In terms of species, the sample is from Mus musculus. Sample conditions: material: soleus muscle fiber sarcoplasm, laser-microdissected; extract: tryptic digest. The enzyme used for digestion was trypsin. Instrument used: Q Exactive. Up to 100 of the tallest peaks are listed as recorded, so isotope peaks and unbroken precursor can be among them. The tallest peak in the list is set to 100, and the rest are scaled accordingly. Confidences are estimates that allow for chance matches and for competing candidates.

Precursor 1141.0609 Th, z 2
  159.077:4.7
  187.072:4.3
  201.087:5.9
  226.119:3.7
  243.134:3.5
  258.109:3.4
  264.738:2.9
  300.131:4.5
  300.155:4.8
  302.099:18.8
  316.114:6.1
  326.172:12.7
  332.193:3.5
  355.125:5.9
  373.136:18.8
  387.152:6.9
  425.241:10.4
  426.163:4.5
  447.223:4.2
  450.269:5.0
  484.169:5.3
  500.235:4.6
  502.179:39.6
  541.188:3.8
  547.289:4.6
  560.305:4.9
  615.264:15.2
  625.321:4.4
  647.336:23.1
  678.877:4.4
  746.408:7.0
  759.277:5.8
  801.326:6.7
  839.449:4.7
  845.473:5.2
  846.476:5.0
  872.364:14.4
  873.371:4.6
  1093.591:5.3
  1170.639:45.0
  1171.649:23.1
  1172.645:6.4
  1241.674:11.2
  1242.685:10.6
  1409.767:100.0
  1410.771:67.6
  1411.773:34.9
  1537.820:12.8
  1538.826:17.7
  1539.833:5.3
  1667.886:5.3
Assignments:
| m/z | ion |
|---|---|
| 332.19 | y3 +ANK |
| 447.22 | y4 +D |
| 560.31 | y5 +L |
| 647.34 | y6 +S |
| 746.41 | y7 +V |
| 845.47 | y8 +V |
| 1170.64 | y11 +PLD |
| 1241.67 | y12 +A |
| 1409.77 | y14 +PA |
| 1537.82 | y16 +GA |
| 187.07 | b2 +DA |
| 302.10 | b3 +D |
| 373.14 | b4 +A |
| 502.18 | b5 +E |
| 615.26 | b6 +I |
| 801.33 | b8 +EG |
| 872.36 | b9 +A |
| 355.13 | b4-18 |
| 484.17 | b5-18 |
| 159.08 | a2 |
| 201.09 | AE internal |
| 226.12 | GAP internal |
| 243.13 | EI internal |
| 258.11 | ADA internal |
| 300.16 | IEG internal |
| 316.11 | DAE internal |
| 326.17 | PLD internal |
| 387.15 | ADAE internal |
| 425.24 | PLDV internal |
| 450.27 | PAAPL internal |
| 846.48 | y8+i |
| 873.37 | b9+i |
| 1171.65 | y11+i |
| 1172.65 | y11+2i |
| 1242.69 | y12+i |
| 1410.77 | y14+i |
| 1411.77 | y14+2i |
| 1538.83 | y16+i |
| 1539.83 | y16+2i |
Proposed sequence: DADAEIEGAPAAPLDVVSLDANK
Confidence: very high
Elemental formula: C97H157N25O38
Calculated monoisotopic mass: 2280.1121 Da
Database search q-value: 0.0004
Protein: Myomesin-1 (Myom1, Q62234)
Location: 481-503
Protein's organism: Mus musculus